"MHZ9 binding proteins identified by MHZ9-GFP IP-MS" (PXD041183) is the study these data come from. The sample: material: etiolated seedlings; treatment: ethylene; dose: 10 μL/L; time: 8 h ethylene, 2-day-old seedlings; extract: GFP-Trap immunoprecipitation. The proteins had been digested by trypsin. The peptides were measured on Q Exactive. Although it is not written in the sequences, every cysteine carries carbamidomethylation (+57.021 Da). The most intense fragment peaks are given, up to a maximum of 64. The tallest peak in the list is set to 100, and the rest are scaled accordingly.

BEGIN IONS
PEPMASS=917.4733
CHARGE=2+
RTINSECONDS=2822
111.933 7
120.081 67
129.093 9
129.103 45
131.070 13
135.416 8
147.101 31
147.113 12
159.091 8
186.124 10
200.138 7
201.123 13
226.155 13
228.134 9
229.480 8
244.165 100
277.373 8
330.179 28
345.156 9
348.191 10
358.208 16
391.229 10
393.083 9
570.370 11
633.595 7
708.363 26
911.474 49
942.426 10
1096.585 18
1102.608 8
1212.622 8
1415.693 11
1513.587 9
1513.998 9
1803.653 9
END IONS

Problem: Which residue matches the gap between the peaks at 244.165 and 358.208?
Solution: Observed 114.043, residue mass 114.043, matched to asparagine (N).

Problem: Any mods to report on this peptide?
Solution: No, none to report.

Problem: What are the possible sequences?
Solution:
1. ISFAGFDGKPEDVLNPK | 0.99

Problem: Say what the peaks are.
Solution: 120.081 -> imm(F); 129.103 -> y1-H2O+; 147.113 -> y1+; 186.124 -> int. GK; 200.138 -> int. LN-CO; 201.123 -> b2+; 226.155 -> y2-H2O+; 228.134 -> int. LN; 244.165 -> y2+; 330.179 -> b3-H2O+; 348.191 -> b3+; 358.208 -> y3+; 708.363 -> y13++; 911.474 -> y8+

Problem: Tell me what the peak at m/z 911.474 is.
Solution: You are looking at y8+ at m/z 911.474, which corresponds to the last 8 residues (PEDVLNPK), charge 1+.

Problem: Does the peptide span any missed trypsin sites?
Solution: No site was missed.

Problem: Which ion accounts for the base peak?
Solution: That peak, m/z 244.165, is y2+: the last 2 residues (PK), charge 1+.